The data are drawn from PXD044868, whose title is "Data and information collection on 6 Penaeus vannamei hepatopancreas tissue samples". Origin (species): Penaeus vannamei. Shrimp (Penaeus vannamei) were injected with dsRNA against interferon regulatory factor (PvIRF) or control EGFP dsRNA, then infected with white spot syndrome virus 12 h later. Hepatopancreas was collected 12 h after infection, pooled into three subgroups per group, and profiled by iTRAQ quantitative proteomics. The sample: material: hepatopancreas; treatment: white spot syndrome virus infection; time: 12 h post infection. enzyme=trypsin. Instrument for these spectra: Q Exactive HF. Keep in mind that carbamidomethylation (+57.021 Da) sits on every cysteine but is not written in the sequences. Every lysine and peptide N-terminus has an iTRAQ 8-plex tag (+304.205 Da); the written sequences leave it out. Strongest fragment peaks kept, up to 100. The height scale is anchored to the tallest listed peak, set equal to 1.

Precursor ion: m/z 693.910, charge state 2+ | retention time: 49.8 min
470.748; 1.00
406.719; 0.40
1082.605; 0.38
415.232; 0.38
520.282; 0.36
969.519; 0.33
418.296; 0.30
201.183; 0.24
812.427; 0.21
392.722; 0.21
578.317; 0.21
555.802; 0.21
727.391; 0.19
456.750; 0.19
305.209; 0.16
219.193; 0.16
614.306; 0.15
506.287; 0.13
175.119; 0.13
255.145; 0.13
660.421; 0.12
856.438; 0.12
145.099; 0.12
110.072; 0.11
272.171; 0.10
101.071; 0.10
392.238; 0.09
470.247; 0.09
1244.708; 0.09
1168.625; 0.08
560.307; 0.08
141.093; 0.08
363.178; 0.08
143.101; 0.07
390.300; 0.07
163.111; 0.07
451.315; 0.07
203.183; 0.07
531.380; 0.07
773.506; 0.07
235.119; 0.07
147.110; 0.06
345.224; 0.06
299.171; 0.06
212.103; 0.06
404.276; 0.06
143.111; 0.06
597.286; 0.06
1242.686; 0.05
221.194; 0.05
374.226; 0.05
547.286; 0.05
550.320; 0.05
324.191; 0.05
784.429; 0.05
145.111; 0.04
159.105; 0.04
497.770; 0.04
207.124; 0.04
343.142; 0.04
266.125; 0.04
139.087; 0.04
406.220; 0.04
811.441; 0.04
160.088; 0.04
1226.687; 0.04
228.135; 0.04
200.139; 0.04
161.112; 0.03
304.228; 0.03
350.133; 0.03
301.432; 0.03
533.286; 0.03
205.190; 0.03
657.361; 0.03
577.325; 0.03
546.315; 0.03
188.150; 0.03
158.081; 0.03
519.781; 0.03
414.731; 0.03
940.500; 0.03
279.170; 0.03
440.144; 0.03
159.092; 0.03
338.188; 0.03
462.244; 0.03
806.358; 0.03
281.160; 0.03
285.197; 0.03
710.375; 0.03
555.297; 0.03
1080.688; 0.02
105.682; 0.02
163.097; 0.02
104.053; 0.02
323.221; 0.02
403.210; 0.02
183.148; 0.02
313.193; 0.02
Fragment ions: {"y1": 175.119, "y2": 272.171, "y3": 403.210, "y5": 614.306, "y6": 727.391, "y7": 856.438, "y8": 969.519, "b1": 418.296, "b2": 531.380, "b3": 660.421, "b4": 773.506, "y2-NH3": 255.145, "y5-NH3": 597.286, "a1": 390.300, "internal-PNM": 343.142, "imm. M": 104.053}
Ranking:
* ILELPNMPR (99%)
Mods: only the fixed ones
Share of listed intensity explained: 20%
Cleavages seen: 7 of 8
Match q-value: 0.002
Protein match: Lamin-B receptor of TUDOR domain-containing protein (C7M84_001898, A0A3R7QHT8)
Position in protein: 233-241
Organism: Penaeus vannamei
Observed mass: 1385.805 Da
Specificity: one end was not made by the enzyme
Stretches of unproven order: P5-N6